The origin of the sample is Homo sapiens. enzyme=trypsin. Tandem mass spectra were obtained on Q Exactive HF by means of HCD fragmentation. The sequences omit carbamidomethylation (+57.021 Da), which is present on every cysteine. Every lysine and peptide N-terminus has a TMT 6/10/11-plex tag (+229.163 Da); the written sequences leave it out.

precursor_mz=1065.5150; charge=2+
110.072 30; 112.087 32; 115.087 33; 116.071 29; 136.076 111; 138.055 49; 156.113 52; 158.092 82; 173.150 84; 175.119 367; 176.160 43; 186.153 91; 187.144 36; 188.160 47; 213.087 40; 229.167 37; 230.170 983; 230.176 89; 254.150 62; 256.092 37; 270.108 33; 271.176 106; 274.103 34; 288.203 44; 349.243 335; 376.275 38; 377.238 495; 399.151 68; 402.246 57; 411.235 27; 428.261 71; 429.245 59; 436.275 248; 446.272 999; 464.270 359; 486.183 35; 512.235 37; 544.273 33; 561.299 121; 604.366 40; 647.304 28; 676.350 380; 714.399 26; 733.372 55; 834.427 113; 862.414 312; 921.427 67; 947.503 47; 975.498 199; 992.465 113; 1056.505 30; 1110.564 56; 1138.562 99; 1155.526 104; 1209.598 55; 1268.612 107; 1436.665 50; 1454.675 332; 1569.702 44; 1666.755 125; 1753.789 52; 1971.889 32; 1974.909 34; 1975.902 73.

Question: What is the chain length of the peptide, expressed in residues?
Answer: Residue count: 18.

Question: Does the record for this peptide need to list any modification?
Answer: No modification to report.

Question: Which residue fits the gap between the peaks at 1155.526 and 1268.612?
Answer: The gap comes to 113.086. The residue that fits is leucine or isoleucine (L/I), residue mass 113.084.

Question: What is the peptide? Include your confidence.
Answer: FSPDGELYASGSEDGTLR [99%]

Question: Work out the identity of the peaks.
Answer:
  175.119 y1
  288.203 y2
  446.272 y4
  561.299 y5
  921.427 y9
  992.465 y10
  1155.526 y11
  1268.612 y12
  1454.675 y14
  1666.755 y16
  1753.789 y17
  377.238 b1
  464.270 b2
  676.350 b4
  733.372 b5
  862.414 b6
  975.498 b7
  1138.562 b8
  1209.598 b9
  158.092 y1-NH3
  271.176 y2-NH3
  428.261 y4-H2O
  429.245 y4-NH3
  544.273 y5-NH3
  1436.665 y14-H2O
  349.243 a1
  436.275 a2
  947.503 a7
  1110.564 a8
  1056.505 precursor-H2O 2+
  213.087 internal PD
  256.092 internal GSE-H2O
  270.108 internal PDG
  274.103 internal GSE
  399.151 internal PDGE
  512.235 internal PDGEL
  112.087 R-NH3 immonium
  136.076 Y immonium
  230.170 intact tag

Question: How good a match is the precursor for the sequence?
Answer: Computed m/z 1065.5131, giving +1.8 ppm error.

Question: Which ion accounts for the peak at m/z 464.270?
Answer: The ion b2 accounts for m/z 464.270: the first 2 residues (FS), charge 1+.

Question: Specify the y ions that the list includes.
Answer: y1, y2, y4, y5, y9, y10, y11, y12, y14, y16 and y17.